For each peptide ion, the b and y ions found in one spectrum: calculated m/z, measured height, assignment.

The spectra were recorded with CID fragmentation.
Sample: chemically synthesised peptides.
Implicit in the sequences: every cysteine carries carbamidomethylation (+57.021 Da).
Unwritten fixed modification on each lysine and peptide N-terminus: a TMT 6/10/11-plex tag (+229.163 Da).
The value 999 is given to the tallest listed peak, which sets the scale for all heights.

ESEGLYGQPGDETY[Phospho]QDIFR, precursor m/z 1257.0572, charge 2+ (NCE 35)
359.213; 30 b1
435.271; 90 y3
446.245; 50 b2
550.298; 30 y4
575.287; 130 b3
632.309; 120 b4
633.756; 20 y9 2+
662.266; 20 y10 2+
678.357; 30 y5
710.793; 10 y11 2+
745.393; 250 b5
774.822; 10 y12 2+
803.333; 20 y13 2+
884.864; 20 y14 2+
908.456; 310 b6
921.387; 60 y6
941.406; 20 y15 2+
965.478; 160 b7
969.917; 20 y16 2+
1022.434; 170 y7
1034.438; 50 y17 2+
1077.954; 50 y18 2+
1093.536; 999 b8
1151.477; 90 y8
1190.589; 140 b9
1247.611; 60 b10
1266.504; 60 y9
1323.525; 130 y10
1362.637; 450 b11
1420.578; 799 y11
1491.680; 80 b12
1548.637; 10 y12
1592.728; 30 b13
1605.658; 210 y13
1768.721; 110 y14
1835.757; 10 b14
1881.806; 20 y15
1938.827; 110 y16
1963.816; 30 b15

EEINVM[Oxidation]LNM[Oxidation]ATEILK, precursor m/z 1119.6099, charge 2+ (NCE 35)
376.276; 666 y1
488.255; 500 b2
489.360; 666 y2
601.339; 500 b3
602.444; 500 y3
715.382; 666 b4
731.486; 166 y4
814.451; 999 b5
832.534; 333 y5
903.571; 333 y6
961.486; 500 b6
1050.607; 166 y7
1074.570; 500 b7
1164.650; 500 y8
1188.613; 166 b8
1277.734; 333 y9
1406.686; 166 b10
1424.769; 500 y10
1523.837; 166 y11
1636.776; 333 b12
1637.880; 500 y12
1749.860; 333 b13
1750.964; 500 y13
1862.944; 500 b14

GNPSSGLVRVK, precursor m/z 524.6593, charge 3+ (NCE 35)
188.642; 40 y1 2+
287.192; 150 b1
316.226; 40 y3 2+
365.760; 80 y4 2+
376.276; 929 y1
401.235; 539 b2
422.303; 100 y5 2+
450.813; 110 y6 2+
475.344; 989 y2
494.329; 120 y7 2+
498.287; 50 b3
537.845; 50 y8 2+
549.317; 999 b9 2+
585.319; 270 b4
586.372; 739 y9 2+
598.851; 270 b10 2+
631.445; 60 y3
643.393; 400 y10 2+
672.351; 749 b5
729.373; 729 b6
730.514; 210 y4
842.457; 430 b7
843.598; 160 y5
900.619; 20 y6
941.525; 100 b8
987.651; 20 y7
1171.736; 30 y9

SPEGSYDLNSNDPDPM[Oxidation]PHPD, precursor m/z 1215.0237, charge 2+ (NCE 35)
465.209; 57 y4
543.298; 34 b3
600.319; 23 b4
687.351; 34 b5
709.297; 562 y6
850.414; 34 b6
871.852; 23 y15 2+
921.377; 344 y8
943.879; 11 y17 2+
965.441; 241 b7
1008.400; 11 y18 2+
1036.404; 23 y9
1056.926; 23 y19 2+
1078.525; 69 b8
1099.979; 138 b18 2+
1148.505; 115 b19 2+
1150.447; 126 y10
1192.568; 103 b9
1237.479; 11 y11
1279.600; 23 b10
1351.522; 23 y12
1393.643; 23 b11
1464.606; 80 y13
1508.670; 999 b12
1579.633; 11 y14
1720.750; 609 b14
1964.838; 23 b16

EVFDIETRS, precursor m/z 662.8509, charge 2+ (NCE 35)
359.213; 130 b1
363.199; 430 y3
458.281; 90 b2
492.241; 20 y4
605.325; 799 y5
610.330; 240 b8 2+
720.352; 999 y6
833.461; 140 b5
867.421; 80 y7
962.503; 549 b6
966.489; 100 y8
1063.551; 30 b7

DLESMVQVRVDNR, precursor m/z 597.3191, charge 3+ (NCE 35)
289.162; 999 y2
345.197; 53 b1
587.324; 158 b3
674.356; 53 b4
723.380; 105 y12 2+
805.396; 105 b5
808.419; 210 b12 2+

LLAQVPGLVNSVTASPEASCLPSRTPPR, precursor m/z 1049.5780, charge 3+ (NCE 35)
343.254; 90 b1
369.224; 30 y3
456.338; 120 b2
470.272; 20 y4
527.375; 130 b3
585.806; 10 y10 2+
621.325; 80 y11 2+
655.434; 340 b4
734.372; 40 y13 2+
754.502; 340 b5
777.888; 30 y14 2+
810.458; 10 y7
813.407; 20 y15 2+
851.555; 10 b6
863.931; 30 y16 2+
908.577; 40 b7
913.465; 10 y17 2+
923.542; 20 y8
956.981; 30 y18 2+
1014.002; 100 y19 2+
1021.661; 70 b8
1063.537; 20 y20 2+
1083.573; 10 y9
1120.729; 40 b9
1148.589; 50 y22 2+
1170.605; 20 y10
1197.116; 999 y23 2+
1234.772; 10 b10
1241.642; 30 y11
1246.650; 200 y24 2+
1310.679; 200 y25 2+
1321.804; 30 b11
1339.231; 40 b24 2+
1346.198; 390 y26 2+
1370.685; 20 y12
1389.755; 60 b25 2+
1402.740; 350 y27 2+
1420.873; 10 b12
1467.737; 20 y13
1486.807; 70 b27 2+
1521.920; 20 b13
1554.769; 10 y14
1592.957; 20 b14
1679.989; 10 b15
1906.085; 20 b17

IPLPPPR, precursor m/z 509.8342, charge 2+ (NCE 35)
175.119; 20 y1
343.254; 440 b1
466.277; 80 y4
553.391; 140 b3
650.444; 20 b4
676.414; 999 y6
747.497; 10 b5

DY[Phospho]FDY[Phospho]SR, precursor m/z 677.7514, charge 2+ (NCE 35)
262.151; 50 y2
345.197; 160 b1
505.181; 769 y3
588.227; 170 b2
620.208; 360 y4
735.295; 70 b3
767.276; 110 y5
850.322; 999 b4
1010.306; 160 y6
1093.352; 120 b5
1180.384; 50 b6

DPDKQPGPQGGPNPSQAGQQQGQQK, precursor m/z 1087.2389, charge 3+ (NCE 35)
345.197; 150 b1
376.276; 50 y1
457.771; 20 b4 2+
504.334; 60 y2
521.800; 70 b5 2+
557.277; 260 b3
570.327; 30 b6 2+
598.837; 30 b7 2+
632.393; 20 y3
647.364; 10 b8 2+
689.414; 170 y4
711.393; 80 b9 2+
739.904; 70 b10 2+
757.400; 150 y12 2+
768.415; 90 b11 2+
816.941; 20 b12 2+
817.473; 100 y5
862.948; 70 y14 2+
873.962; 240 b13 2+
891.458; 50 y15 2+
914.535; 70 b4
919.969; 90 y16 2+
922.489; 30 b14 2+
945.531; 120 y6
966.005; 70 b15 2+
1030.034; 200 b16 2+
1032.525; 110 y18 2+
1042.593; 430 b5
1061.035; 10 y19 2+
1065.553; 100 b17 2+
1073.590; 20 y7
1094.063; 10 b18 2+
1109.562; 549 y20 2+
1130.612; 300 y8
1158.093; 140 b19 2+
1173.591; 30 y21 2+
1196.668; 70 b7
1201.649; 240 y9
1222.122; 60 b20 2+
1286.151; 140 b21 2+
1314.662; 20 b22 2+
1329.707; 70 y10
1352.220; 669 y22 2+
1378.691; 80 b23 2+
1416.739; 40 y11
1421.779; 100 b9
1442.721; 60 b24 2+
1458.260; 999 y24 2+
1478.800; 60 b10
1513.792; 290 y12
1535.822; 80 b11
1627.835; 20 y13
1724.888; 40 y14
1746.917; 120 b13
1781.909; 40 y15
1838.931; 60 y16